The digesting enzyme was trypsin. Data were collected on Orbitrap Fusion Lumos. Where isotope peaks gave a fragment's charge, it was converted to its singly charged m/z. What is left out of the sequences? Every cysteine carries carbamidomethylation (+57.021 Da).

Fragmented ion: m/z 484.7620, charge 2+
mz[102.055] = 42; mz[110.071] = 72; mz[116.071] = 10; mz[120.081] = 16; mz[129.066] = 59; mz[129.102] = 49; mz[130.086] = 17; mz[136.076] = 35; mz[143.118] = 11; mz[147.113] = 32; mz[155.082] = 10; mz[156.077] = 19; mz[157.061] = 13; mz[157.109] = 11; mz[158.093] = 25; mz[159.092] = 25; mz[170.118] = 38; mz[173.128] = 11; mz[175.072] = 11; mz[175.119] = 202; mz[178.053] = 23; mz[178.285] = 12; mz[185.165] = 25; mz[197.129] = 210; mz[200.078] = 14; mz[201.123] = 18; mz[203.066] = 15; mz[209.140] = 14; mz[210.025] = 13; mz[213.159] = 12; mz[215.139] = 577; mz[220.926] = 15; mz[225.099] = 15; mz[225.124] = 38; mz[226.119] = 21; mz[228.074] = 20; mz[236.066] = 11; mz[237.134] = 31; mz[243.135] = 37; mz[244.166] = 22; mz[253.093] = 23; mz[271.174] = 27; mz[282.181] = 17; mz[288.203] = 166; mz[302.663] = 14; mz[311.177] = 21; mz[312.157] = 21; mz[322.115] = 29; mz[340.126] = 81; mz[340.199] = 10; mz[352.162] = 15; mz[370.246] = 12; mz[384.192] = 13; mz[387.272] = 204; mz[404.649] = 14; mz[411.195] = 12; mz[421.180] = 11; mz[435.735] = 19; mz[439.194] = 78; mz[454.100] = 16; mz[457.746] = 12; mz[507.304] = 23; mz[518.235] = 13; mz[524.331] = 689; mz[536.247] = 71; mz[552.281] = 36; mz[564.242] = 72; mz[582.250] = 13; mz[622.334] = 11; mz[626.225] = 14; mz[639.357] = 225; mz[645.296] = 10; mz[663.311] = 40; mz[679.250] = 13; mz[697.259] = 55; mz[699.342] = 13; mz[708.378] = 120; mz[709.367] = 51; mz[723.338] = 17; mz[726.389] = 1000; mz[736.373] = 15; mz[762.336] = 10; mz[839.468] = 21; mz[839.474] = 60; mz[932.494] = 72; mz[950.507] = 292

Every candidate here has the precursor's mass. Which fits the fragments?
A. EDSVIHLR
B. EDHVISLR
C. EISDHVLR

C

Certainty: 0.99
Annotation:
a1	102.055
immonium H	110.071
y1-H2O	157.109
y1-NH3	158.093
int. IS-CO	173.128
int. SD-CO	175.072
y1	175.119
int. VL-CO	185.165
int. IS	201.123
int. SD	203.066
int. HV-CO	209.140
int. VL	213.159
a2	215.139
int. DH-CO	225.099
b2-H2O	225.124
int. HV	237.134
b2	243.135
int. DH	253.093
y2-NH3	271.174
y2	288.203
y5-H2O++	311.177
b3-H2O	312.157
int. SDH-H2O	322.115
int. SDH	340.126
int. DHV	352.162
y3-NH3	370.246
y3	387.272
int. SDHV	439.194
y4-NH3	507.304
y4	524.331
b5-H2O	564.242
b5	582.250
y5-NH3	622.334
y5	639.357
b6-H2O	663.311
y6-H2O	708.378
y6-NH3	709.367
y6	726.389
y7	839.474